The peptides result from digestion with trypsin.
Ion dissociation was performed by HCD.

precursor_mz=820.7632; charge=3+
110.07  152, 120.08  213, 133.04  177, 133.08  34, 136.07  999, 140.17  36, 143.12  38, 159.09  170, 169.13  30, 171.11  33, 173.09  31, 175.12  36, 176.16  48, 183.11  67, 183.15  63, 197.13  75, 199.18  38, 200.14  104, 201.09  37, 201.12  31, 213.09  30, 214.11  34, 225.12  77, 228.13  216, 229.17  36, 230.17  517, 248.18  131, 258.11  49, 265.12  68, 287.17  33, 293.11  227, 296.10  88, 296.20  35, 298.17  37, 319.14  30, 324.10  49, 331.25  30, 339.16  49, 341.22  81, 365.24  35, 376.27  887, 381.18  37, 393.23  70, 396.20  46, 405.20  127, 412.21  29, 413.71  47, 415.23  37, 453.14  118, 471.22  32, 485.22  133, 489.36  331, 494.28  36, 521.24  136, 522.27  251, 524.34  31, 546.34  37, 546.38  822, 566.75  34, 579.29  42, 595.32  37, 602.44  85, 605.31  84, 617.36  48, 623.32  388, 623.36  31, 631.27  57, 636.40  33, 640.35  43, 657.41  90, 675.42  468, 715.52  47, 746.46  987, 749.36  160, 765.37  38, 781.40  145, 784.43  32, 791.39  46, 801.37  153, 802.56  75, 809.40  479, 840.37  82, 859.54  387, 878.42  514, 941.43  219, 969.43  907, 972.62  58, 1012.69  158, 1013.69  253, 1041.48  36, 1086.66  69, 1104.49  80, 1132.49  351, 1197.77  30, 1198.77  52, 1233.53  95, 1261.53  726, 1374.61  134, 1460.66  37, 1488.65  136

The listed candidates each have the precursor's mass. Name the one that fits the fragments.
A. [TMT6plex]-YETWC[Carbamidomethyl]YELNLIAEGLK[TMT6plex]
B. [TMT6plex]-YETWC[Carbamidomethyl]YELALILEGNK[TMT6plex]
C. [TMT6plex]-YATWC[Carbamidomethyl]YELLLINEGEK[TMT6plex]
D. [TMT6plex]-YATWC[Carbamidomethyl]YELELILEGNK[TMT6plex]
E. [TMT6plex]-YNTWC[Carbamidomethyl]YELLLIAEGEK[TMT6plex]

Answer A: [TMT6plex]-YETWC[Carbamidomethyl]YELNLIAEGLK[TMT6plex].

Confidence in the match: confident, 99%
What each peak is: 376.27 (y(1)) | 489.36 (y(2)) | 546.38 (y(3)) | 675.42 (y(4)) | 746.46 (y(5)) | 859.54 (y(6)) | 972.62 (y(7)) | 1086.66 (y(8)) | 393.23 (b(1)) | 522.27 (b(2)) | 623.32 (b(3)) | 809.40 (b(4)) | 969.43 (b(5)) | 1132.49 (b(6)) | 1261.53 (b(7)) | 1374.61 (b(8)) | 1488.65 (b(9)) | 657.41 (y(4)-H2O) | 605.31 (b(3)-H2O) | 791.39 (b(4)-H2O) | 365.24 (a(1)) | 494.28 (a(2)) | 595.32 (a(3)) | 781.40 (a(4)) | 941.43 (a(5)) | 1104.49 (a(6)) | 1233.53 (a(7)) | 1460.66 (a(9)) | 143.12 (internal GL-CO) | 171.11 (internal GL) | 173.09 (internal AE-CO) | 200.14 (internal LN-CO) | 201.09 (internal AE) | 228.13 (internal LN) | 258.11 (internal AEG) | 265.12 (internal YE-CO) | 293.11 (internal YE) | 296.10 (internal C[Carbamidomethyl]Y-CO) | 324.10 (internal C[Carbamidomethyl]Y) | 341.22 (internal LNL) | 453.14 (internal C[Carbamidomethyl]YE) | 133.04 (immonium C(cam)) | 136.07 (immonium Y) | 159.09 (immonium W) | 230.17 (intact tag)